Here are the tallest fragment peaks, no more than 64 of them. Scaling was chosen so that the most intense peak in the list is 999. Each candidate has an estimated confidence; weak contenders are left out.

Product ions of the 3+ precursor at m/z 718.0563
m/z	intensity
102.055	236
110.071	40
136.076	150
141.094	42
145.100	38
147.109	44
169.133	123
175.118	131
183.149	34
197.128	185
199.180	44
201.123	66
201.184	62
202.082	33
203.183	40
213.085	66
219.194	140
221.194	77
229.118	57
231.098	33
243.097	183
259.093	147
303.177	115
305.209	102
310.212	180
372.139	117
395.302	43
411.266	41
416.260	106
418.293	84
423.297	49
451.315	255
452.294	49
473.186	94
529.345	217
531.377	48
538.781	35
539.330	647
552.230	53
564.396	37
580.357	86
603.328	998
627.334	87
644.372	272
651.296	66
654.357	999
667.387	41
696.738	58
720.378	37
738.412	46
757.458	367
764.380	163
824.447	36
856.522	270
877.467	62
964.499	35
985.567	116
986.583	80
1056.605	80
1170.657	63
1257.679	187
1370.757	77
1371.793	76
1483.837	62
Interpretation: [+42.0106]-AEETPVLISNAEVLDILGAR, probability 99%
Chemical formula: C94H158N24O33; Calculated monoisotopic mass: 2151.1423 Da; Mass error: +2.2 ppm; Organism: Phaeodactylum tricornutum; Precursor neutral mass: 2151.147 Da; Residues whose order the peaks leave open: A1-E2, P5-V6, G18-A19
Assignments: 175.12 [y_1] | 303.18 [y_3] | 416.26 [y_4] | 529.35 [y_5] | 644.37 [y_6] | 757.46 [y_7] | 856.52 [y_8] | 985.57 [y_9] | 1056.61 [y_10] | 1170.66 [y_11] | 1257.68 [y_12] | 1370.76 [y_13] | 1483.84 [y_14] | 243.10 [b_2] | 372.14 [b_3] | 473.19 [b_4] | 552.23 [b_5-H2O] | 651.30 [b_6-H2O] | 764.38 [b_7-H2O] | 877.47 [b_8-H2O] | 964.50 [b_9-H2O] | 310.21 [int PVL] | 423.30 [int PVLI] | 102.06 [E immonium]

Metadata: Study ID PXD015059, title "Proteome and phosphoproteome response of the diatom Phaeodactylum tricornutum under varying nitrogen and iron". Material from Phaeodactylum tricornutum was analysed. The sample: material: cells. Enzyme used for proteolysis: trypsin. Analysis was carried out on LTQ Orbitrap Velos.